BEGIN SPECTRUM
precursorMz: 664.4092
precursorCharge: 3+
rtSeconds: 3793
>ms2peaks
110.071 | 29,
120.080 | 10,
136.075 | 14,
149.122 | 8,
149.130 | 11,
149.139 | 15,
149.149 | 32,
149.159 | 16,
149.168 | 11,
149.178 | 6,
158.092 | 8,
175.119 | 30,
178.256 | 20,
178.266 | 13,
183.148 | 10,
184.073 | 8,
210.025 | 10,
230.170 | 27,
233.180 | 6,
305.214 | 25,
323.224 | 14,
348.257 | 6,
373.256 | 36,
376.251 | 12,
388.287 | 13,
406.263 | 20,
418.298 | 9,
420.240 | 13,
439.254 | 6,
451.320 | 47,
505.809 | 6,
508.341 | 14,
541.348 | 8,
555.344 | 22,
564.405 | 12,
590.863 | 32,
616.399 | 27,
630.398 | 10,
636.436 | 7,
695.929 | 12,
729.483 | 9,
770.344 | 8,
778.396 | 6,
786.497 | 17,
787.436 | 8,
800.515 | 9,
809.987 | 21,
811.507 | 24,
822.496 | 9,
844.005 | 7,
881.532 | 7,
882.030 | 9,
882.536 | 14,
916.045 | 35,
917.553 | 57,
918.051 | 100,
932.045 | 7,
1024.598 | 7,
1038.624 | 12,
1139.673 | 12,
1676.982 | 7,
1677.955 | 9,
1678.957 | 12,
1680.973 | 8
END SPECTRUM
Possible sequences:
* [TMTpro]-N[Deamidated]K[TMTpro]TGVAPIIDVVR (prob. 0.99)
Monoisotopic mass: 1990.2072 Da | Precursor mass error: -0.7 ppm | Bonds covered: 9 of 12 | Source protein: Large ribosomal subunit protein uL15 (Rpl27a, P14115) | Position in protein: 93-105 | Taxon: Mus musculus | Order taken from the database: P7-I8, I9-D10
Matched peaks: {"y1-NH3": 158.092, "y1": 175.119, "cleaved tag": 305.214, "y3": 373.256, "y7++": 406.263, "b1": 420.240, "int(PIID)": 439.254, "b4++": 505.809, "b5++": 555.344, "b6++": 590.863, "b8++": 695.929, "y12++": 786.497, "b10++": 809.987, "y7": 811.507, "y8": 882.536, "y10": 1038.624, "y11": 1139.673}

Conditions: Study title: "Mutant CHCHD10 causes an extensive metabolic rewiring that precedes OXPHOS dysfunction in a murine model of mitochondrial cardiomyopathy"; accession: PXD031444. Sample source (organism): Mus musculus. Sample conditions: material: heart. Digestion: trypsin. Mass spectrometer: Orbitrap Fusion Lumos. Fragmentation method: HCD.